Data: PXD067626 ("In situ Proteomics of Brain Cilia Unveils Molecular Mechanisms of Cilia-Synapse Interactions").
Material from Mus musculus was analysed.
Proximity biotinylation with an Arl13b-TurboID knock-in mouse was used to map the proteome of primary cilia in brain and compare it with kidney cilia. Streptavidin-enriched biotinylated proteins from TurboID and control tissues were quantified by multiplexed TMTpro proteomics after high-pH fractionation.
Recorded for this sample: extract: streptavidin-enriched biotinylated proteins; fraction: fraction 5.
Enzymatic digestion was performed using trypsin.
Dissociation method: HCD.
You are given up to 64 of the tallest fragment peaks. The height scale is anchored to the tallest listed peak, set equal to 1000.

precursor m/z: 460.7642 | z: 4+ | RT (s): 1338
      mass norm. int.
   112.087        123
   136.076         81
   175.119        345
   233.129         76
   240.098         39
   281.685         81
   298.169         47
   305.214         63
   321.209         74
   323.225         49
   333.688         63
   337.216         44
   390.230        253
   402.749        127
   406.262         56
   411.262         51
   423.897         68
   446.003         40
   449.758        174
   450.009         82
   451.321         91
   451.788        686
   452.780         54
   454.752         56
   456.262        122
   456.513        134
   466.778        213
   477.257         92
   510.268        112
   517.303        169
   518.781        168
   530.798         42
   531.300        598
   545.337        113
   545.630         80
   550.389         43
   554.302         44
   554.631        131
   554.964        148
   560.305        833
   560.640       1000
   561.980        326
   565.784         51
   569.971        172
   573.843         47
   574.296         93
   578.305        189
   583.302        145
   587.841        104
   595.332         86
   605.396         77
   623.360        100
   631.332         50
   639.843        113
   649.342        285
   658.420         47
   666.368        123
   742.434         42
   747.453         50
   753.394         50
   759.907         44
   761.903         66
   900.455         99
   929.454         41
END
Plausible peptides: {"[+304.2071]-TRLEQEIATYRR": 0.99}
Elemental formula: C73[13C]7H135N23[15N]2O24
Bonds covered: 9 of 11
Neutral mass: 1839.028 Da
Residues the ladder does not order: T9-R11
Labelled peaks: immonium R-NH3 = 112.087 | immonium Y = 136.076 | y1+ = 175.119 | b2++ = 281.685 | y4++ = 298.169 | whole tag = 305.214 | y5++ = 333.688 | y6++ = 390.230 | b4++ = 402.749 | b1+ = 406.262 | y7++ = 454.752 | precursor-H2O++++ = 456.262 | precursor-H2O++++ 13C = 456.513 | b5++ = 466.778 | y3-NH3+ = 477.257 | y8-NH3++ = 510.268 | y8++ = 518.781 | b6++ = 531.300 | b2-NH3+ = 545.337 | y9-H2O++ = 574.296 | y4-NH3+ = 578.305 | y9++ = 583.302 | b7++ = 587.841 | y4+ = 595.332 | b8++ = 623.360 | y10-NH3++ = 631.332 | y10++ = 639.843 | y5-NH3+ = 649.342 | b3-NH3+ = 658.420 | y5+ = 666.368